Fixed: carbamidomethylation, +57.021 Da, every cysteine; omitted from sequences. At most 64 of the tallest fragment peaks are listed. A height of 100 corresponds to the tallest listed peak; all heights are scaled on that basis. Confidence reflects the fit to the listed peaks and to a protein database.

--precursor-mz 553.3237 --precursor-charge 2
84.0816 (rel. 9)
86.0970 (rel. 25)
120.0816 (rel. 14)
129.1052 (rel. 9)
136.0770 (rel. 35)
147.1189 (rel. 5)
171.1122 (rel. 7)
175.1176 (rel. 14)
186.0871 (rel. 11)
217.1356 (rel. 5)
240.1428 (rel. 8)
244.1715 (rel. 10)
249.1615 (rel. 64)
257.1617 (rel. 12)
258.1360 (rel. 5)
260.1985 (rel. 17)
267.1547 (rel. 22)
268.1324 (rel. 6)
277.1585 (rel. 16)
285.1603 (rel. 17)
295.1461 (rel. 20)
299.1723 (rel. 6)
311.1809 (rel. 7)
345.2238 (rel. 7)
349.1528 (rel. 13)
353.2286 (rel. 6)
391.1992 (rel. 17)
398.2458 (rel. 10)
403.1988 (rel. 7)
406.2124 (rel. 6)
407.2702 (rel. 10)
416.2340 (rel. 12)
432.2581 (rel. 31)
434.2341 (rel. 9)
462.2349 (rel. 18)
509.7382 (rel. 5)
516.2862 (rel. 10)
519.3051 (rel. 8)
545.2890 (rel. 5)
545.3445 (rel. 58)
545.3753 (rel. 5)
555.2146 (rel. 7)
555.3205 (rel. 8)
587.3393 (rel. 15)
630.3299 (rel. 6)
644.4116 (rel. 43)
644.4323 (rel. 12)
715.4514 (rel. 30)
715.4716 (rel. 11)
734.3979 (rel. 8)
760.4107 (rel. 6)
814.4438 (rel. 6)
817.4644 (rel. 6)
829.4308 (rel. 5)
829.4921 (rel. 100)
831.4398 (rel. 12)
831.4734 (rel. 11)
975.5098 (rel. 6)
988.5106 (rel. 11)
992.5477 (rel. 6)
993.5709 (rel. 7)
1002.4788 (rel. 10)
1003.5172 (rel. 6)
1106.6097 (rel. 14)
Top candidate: LYNAVLSAVR [almost certain]
Modifications: none
Precursor mass error: +3.3 ppm
Matched intensity: 56%
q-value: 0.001
Observed mass: 1104.633 Da
Peaks accounted for:
84.0816 (rel. 9) "?"
86.0970 (rel. 25) "immonium L/I"
120.0816 (rel. 14) "?"
129.1052 (rel. 9) "?"
136.0770 (rel. 35) "immonium Y"
147.1189 (rel. 5) "?"
171.1122 (rel. 7) "AV internal"
175.1176 (rel. 14) "y1"
186.0871 (rel. 11) "NA internal"
217.1356 (rel. 5) "?"
240.1428 (rel. 8) "?"
244.1715 (rel. 10) "?"
249.1615 (rel. 64) "a2"
257.1617 (rel. 12) "y2-17"
258.1360 (rel. 5) "?"
260.1985 (rel. 17) "?"
267.1547 (rel. 22) "?"
268.1324 (rel. 6) "?"
277.1585 (rel. 16) "b2"
285.1603 (rel. 17) "?"
295.1461 (rel. 20) "?"
299.1723 (rel. 6) "?"
311.1809 (rel. 7) "?"
345.2238 (rel. 7) "y3"
349.1528 (rel. 13) "YNA internal"
353.2286 (rel. 6) "?"
391.1992 (rel. 17) "b3"
398.2458 (rel. 10) "?"
403.1988 (rel. 7) "?"
406.2124 (rel. 6) "?"
407.2702 (rel. 10) "?"
416.2340 (rel. 12) "?"
432.2581 (rel. 31) "y4"
434.2341 (rel. 9) "?"
462.2349 (rel. 18) "b4"
509.7382 (rel. 5) "?"
516.2862 (rel. 10) "?"
519.3051 (rel. 8) "?"
545.2890 (rel. 5) "?"
545.3445 (rel. 58) "y5"
545.3753 (rel. 5) "?"
555.2146 (rel. 7) "?"
555.3205 (rel. 8) "?"
587.3393 (rel. 15) "?"
630.3299 (rel. 6) "?"
644.4116 (rel. 43) "y6"
644.4323 (rel. 12) "?"
715.4514 (rel. 30) "y7"
715.4716 (rel. 11) "?"
734.3979 (rel. 8) "?"
760.4107 (rel. 6) "?"
814.4438 (rel. 6) "b8-18"
817.4644 (rel. 6) "?"
829.4308 (rel. 5) "?"
829.4921 (rel. 100) "y8"
831.4398 (rel. 12) "?"
831.4734 (rel. 11) "?"
975.5098 (rel. 6) "y9-17"
988.5106 (rel. 11) "?"
992.5477 (rel. 6) "y9"
993.5709 (rel. 7) "?"
1002.4788 (rel. 10) "?"
1003.5172 (rel. 6) "?"
1106.6097 (rel. 14) "?"

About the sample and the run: The sample was taken from Schistosoma haematobium. First in-depth proteomic characterisation of Schistosoma haematobium extracts that interact with the host: adult excretory/secretory products, adult tegument, egg excretory/secretory products and soluble egg antigens. Adult ES, tegument and egg ES were fractionated by OFFGEL electrophoresis into 24 fractions per replicate, while soluble egg antigen samples were digested in solution; numbers of replicates differ between extracts. The sample: run type: fraction series; strain: Egyptian strain; extract: OFFGEL fraction, trypsin digest; fraction: 22. The proteins had been digested by trypsin. Spectrometer: TripleTOF 5600.